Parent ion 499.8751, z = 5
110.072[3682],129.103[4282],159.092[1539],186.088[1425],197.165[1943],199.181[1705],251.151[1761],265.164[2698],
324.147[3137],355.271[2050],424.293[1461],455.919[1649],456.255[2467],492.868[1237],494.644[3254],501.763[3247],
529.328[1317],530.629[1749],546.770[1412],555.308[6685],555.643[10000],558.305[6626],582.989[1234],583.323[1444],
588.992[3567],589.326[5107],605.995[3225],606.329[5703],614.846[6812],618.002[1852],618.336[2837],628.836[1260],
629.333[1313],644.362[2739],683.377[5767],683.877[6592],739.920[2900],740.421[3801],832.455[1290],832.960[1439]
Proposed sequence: KIISSDSTGQLHLLMVNETRPR
Est. probability: 99%
Calculated mass: 2494.3326 Da; Bonds covered: 10 of 21; From protein: Diphthine methyltransferase (DPH7, Q9BTV6); Residues: 163-184; Measured neutral mass: 2494.339 Da; Residues whose order the peaks leave open: K1-I3, S4-D6, G9-Q10, M15-E18, T19-R22
Fragment annotation: y4++ at 265.164, y8++ at 501.763, y9++ at 558.305, y10++ at 614.846, y11++ at 683.377, y11+++ at 455.919, y12++ at 739.920, y14+++ at 555.308, y15+++ at 588.992, y16+++ at 618.002, b3 at 355.271, b6 at 644.362, y10-NH3++ at 606.329, b4-H2O at 424.293, precursor+++ at 832.455, int. GQ at 186.088, int. LH at 251.151, immonium H at 110.072, y11+++ 13C at 456.255, y14+++ 13C at 555.643, y15+++ 13C at 589.326, y16+++ 13C at 618.336, y11++ 13C at 683.877, y12++ 13C at 740.421

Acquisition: The sample material stems from Homo sapiens. Fragmentation was carried out by HCD.